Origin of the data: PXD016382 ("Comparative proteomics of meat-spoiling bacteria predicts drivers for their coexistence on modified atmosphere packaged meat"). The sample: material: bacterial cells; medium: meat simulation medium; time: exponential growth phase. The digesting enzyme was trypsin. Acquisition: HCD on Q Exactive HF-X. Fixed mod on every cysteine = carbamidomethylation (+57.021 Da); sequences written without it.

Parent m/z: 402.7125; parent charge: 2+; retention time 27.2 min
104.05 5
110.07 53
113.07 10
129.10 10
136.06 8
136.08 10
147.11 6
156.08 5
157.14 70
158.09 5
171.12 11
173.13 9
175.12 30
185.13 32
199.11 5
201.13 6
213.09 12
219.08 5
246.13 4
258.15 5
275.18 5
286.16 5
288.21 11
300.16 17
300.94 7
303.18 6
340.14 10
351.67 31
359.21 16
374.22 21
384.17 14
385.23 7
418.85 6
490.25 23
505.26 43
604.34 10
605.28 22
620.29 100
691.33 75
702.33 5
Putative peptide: LADMAQR
P(correct): 99%
Theoretical neutral mass: 803.3960 Da; Precursor error: +18.0 ppm; Intensity explained: 56%; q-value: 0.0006; Order not shown by the fragments: none
Fragment annotation:
| m/z | ion |
|---|---|
| 104.05 | imm(M) |
| 157.14 | a2 |
| 158.09 | y1-NH3 |
| 175.12 | y1 |
| 185.13 | b2 |
| 286.16 | y2-NH3 |
| 300.16 | b3 |
| 303.18 | y2 |
| 374.22 | y3 |
| 505.26 | y4 |
| 620.29 | y5 |
| 691.33 | y6 |